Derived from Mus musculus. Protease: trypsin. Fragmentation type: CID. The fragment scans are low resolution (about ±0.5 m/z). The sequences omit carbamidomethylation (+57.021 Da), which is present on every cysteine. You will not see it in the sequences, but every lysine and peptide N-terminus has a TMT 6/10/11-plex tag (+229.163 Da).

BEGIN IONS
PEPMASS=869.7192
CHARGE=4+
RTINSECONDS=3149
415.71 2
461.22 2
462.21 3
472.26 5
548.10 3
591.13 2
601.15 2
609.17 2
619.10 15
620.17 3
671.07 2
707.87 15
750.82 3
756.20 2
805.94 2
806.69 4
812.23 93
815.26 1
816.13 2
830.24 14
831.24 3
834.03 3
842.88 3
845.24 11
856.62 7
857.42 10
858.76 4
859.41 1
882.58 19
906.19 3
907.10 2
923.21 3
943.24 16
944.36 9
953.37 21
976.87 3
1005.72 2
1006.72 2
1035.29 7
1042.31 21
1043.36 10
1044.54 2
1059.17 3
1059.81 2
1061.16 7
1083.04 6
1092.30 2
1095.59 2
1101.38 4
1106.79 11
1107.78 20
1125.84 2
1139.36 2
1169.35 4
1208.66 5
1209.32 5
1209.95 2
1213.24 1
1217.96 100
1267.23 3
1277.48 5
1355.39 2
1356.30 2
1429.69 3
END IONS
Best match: ACSAPGGLVPSEKPPTMSQAQPSIPRPTR (99%)
Formula: C144[13C]8H253N41[15N]2O45S2 | Theoretical neutral mass: 3474.8481 Da | Species: Mus musculus | Observed mass: 3474.848 Da | Order taken from the database: A1-S3, P5-G7, P10-E12, P15-Q21, P22-R29
Identified fragments: 923.21 [y8+], 462.21 [y8++], 834.03 [y15++], 882.58 [y16++], 707.87 [y17+++], 1217.96 [y20++], 1267.23 [y21++], 845.24 [y21+++], 953.37 [y25+++], 976.87 [y26+++], 548.10 [b3+], 619.10 [b4+], 830.24 [b7+], 943.24 [b8+], 1042.31 [b9+], 857.42 [b13++], 601.15 [b4-H2O+], 591.13 [a4+], 812.23 [y20+++ or b7-H2O+], 620.17 [b4+ isotope], 831.24 [b7+ isotope], 944.36 [b8+ isotope], 1043.36 [b9+ isotope]